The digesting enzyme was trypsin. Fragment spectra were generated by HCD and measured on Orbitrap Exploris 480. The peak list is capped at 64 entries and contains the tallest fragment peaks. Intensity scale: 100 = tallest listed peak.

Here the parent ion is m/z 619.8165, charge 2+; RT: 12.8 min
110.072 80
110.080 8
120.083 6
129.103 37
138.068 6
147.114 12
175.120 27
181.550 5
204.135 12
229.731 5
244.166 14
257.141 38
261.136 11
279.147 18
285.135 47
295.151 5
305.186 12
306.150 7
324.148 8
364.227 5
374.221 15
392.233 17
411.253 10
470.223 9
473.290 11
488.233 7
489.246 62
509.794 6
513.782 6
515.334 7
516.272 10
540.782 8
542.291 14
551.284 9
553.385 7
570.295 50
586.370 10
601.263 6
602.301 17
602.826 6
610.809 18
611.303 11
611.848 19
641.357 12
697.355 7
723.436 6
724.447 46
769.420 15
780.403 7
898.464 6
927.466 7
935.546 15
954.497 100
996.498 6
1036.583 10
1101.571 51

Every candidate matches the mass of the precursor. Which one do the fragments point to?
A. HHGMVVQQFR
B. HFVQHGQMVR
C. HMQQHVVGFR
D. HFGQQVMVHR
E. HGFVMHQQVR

HFGQQVMVHR, choice D. b and y ions with a match: 3 for A, 5 for B, 3 for C, 12 for D and 3 for E.

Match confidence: 0.99
Fragment matches:
  175.120 y1 +R
  411.253 y3 +VH
  542.291 y4 +M
  641.357 y5 +V
  769.420 y6 +Q
  954.497 y8 +GQ
  1101.571 y9 +F
  551.284 y9++
  285.135 b2 +HF
  470.223 b4 +GQ
  697.355 b6 +QV
  927.466 b8 +MV
  295.151 y2-NH3
  324.148 b3-H2O
  257.141 a2
  610.809 prec-H2O++
  611.303 prec-NH3++
  110.072 immonium H
  120.083 immonium F